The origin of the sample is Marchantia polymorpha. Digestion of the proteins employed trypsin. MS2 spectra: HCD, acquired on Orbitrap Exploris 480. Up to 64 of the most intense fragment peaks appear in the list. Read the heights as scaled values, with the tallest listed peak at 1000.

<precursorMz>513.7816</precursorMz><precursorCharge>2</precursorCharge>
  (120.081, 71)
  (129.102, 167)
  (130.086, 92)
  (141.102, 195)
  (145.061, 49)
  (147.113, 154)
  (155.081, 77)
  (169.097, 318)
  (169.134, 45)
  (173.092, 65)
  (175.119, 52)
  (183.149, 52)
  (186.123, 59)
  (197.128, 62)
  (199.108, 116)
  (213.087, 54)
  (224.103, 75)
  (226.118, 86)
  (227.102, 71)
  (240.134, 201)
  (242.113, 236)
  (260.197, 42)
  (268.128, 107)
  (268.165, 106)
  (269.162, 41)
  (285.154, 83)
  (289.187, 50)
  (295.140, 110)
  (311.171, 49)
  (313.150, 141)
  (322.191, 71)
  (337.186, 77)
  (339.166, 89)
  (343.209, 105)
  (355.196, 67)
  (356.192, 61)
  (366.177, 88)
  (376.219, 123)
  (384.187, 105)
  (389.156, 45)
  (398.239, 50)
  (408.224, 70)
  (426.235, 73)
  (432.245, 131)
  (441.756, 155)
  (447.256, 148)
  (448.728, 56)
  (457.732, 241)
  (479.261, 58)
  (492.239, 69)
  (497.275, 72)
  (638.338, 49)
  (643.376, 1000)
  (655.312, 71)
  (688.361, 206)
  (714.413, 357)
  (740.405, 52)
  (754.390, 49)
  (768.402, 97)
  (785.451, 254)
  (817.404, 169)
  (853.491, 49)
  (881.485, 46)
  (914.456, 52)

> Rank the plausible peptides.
{"SGPAAPVASAAK": 0.99}

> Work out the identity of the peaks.
129.10 -> y1-H2O, 130.09 -> y1-NH3, 141.10 -> int(PA-CO), 145.06 -> b2, 147.11 -> y1, 155.08 -> int(GP), 169.10 -> int(PA), 169.13 -> int(PV-CO), 197.13 -> int(PV), 224.10 -> b3-H2O, 226.12 -> int(GPA), 240.13 -> int(PAA), 242.11 -> b3, 268.17 -> int(APV), 285.15 -> a4, 289.19 -> y3, 295.14 -> b4-H2O, 313.15 -> b4, 322.19 -> y7(2+), 337.19 -> int(PAAP), 355.20 -> int(PVAS), 356.19 -> a5, 366.18 -> b5-H2O, 376.22 -> y4, 384.19 -> b5, 426.24 -> int(PVASA), 441.76 -> y10(2+), 447.26 -> y5, 497.28 -> int(PVASAA), 643.38 -> y7, 714.41 -> y8, 785.45 -> y9

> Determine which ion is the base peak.
The peak at m/z 643.376 is the ion y7, which here means the last 7 residues (PVASAAK), charge 1+.

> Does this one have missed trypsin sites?
Missed sites: 0.